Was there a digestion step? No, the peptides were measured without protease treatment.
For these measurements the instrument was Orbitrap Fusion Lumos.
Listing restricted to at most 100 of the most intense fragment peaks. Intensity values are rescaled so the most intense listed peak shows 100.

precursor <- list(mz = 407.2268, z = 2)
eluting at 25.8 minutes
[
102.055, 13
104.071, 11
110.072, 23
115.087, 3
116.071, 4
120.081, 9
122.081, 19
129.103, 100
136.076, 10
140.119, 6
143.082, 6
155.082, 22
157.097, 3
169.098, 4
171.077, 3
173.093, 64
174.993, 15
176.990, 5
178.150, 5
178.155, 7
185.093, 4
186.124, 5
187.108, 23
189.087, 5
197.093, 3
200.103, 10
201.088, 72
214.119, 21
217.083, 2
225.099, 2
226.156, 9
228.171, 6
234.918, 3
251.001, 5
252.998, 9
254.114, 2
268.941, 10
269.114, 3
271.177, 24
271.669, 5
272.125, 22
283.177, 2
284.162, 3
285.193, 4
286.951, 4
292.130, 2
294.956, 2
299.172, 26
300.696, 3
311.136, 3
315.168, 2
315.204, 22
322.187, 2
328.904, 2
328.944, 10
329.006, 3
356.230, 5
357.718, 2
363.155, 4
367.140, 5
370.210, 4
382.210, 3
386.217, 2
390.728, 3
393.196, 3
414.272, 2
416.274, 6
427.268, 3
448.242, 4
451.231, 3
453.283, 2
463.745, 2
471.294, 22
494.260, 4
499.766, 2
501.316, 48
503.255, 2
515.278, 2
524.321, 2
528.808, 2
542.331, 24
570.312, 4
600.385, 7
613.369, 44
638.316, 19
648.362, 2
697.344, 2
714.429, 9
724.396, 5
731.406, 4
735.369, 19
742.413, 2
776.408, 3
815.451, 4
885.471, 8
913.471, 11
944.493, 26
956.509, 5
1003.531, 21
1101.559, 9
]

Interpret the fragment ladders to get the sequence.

The precursor sits at m/z 407.2268 with charge 2+, so the neutral mass is 812.439 Da.

y ladder (C-terminus first), start = water + proton (19.018):
y2 187.108: +168.090 = possibly A + P (order not shown)
y3 315.204: +128.096 = K
y4 414.272: +99.068 = V
y5 471.294: +57.022 = G
y6 542.331: +71.037 = A
y7 613.369: +71.038 = A
y8 742.413: +129.044 = E
Intact peptide (MH+) less the final y ion: 71.03 = A

b series, read from the N-terminus, starting from a proton (1.007):
b2 201.088: +200.081 = possibly A + E, or C + P (order not shown)
b3 272.125: +71.037 = A
b? 724.396: +452.271 = an unassigned stretch
Mass difference, last b ion to MH+ minus H2O: 71.04 = A

From b 724.396, y 187.108 and the neutral mass: 97.05 = P

Answer: the peptide is AEAAGVKPA, with calculated mass 812.439 Da.

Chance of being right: 99%
Marked peaks: E immonium (102.055) | y2-H2O (169.098) | a2 (173.093) | y2 (187.108) | internal-AAG (200.103) | b2 (201.088) | b3-H2O (254.114) | y6++ (271.669) | b3 (272.125) | internal-GVK (285.193) | internal-AAGV (299.172) | y3 (315.204) | internal-AGVK (356.230) | y4 (414.272) | y5 (471.294) | y6 (542.331) | y7 (613.369) | b8 (724.396) | y8 (742.413)